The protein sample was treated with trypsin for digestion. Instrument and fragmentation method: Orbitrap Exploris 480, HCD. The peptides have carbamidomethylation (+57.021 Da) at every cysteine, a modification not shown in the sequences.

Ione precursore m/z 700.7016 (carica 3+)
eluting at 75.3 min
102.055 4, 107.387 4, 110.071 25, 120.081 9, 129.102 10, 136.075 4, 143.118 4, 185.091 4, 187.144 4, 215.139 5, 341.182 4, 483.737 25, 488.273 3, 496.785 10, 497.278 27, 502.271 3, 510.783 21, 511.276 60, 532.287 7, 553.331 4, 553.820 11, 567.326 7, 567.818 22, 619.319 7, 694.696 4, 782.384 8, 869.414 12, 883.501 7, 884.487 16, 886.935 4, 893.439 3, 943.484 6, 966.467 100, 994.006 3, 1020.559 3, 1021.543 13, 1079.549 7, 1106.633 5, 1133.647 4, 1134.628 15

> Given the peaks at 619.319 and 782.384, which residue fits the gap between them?
The spacing comes out at 163.065. That corresponds to tyrosine (Y), residue mass 163.063.

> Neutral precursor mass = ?
In daltons, 2099.083, from (m/z − 1.00728) × 3.

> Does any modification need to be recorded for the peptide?
Affirmative: deamidation on N4 and deamidation on N6.

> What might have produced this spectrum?
LTLN[+0.9840]RN[+0.9840]GLHLPSYSPYPR (probable)

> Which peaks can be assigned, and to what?
110.071 immonium H, 136.075 immonium Y, 185.091 internal PS, 187.144 a2, 215.139 b2, 483.737 y8^2+, 502.271 b9-18^2+, 511.276 b9^2+, 532.287 y4, 567.818 b10^2+, 619.319 y5, 694.696 precursor-18^3+, 782.384 y6, 869.414 y7, 884.487 b8, 886.935 y15^2+, 943.484 y16^2+, 966.467 y8, 994.006 y17^2+, 1021.543 b9, 1079.549 y9, 1106.633 a10, 1134.628 b10

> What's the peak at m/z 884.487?
The peak at m/z 884.487 comes from b8, that is, the first 8 residues (LTLNRNGL), charge 1+.

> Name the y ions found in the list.
y4, y5, y6, y7, y8, y9, y15, y16 and y17.

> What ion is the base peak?
At m/z 966.467 the ion is y8, which denotes the last 8 residues (PSYSPYPR), charge 1+.